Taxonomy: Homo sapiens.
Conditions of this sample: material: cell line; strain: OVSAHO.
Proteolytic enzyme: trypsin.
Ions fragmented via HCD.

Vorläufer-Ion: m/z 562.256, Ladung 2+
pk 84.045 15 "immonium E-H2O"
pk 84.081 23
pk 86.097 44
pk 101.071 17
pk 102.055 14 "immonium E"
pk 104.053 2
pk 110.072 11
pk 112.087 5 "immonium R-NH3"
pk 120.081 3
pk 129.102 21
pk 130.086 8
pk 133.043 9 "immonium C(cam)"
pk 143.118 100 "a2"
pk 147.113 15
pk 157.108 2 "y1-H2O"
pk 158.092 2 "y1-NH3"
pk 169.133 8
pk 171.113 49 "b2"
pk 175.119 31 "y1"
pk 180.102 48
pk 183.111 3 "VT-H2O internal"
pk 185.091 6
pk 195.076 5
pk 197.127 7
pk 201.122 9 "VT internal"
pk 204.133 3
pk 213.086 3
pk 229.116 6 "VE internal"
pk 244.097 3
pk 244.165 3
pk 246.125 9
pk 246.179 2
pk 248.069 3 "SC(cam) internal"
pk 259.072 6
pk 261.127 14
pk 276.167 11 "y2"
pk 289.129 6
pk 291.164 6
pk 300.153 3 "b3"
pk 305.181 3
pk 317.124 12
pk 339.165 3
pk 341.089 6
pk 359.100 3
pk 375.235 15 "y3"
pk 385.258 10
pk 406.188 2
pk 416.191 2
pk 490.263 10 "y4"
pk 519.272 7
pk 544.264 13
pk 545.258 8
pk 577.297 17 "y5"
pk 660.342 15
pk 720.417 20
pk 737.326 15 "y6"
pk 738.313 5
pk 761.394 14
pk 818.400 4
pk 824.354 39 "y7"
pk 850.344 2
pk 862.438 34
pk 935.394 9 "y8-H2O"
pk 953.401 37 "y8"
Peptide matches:
1. AVESC(cam)SDVTR (confidence 99%)
Modified residues: carbamidomethylation on C5 | Chemical formula: C43H74N14O19S | Calculated mass: 1122.4975 Da | Intensity explained: 48% | Source protein: Cysteine protease ATG4D (ATG4D, Q86TL0) | Location: 259-268 | Protein's organism: Homo sapiens | Order taken from the database: A1-V2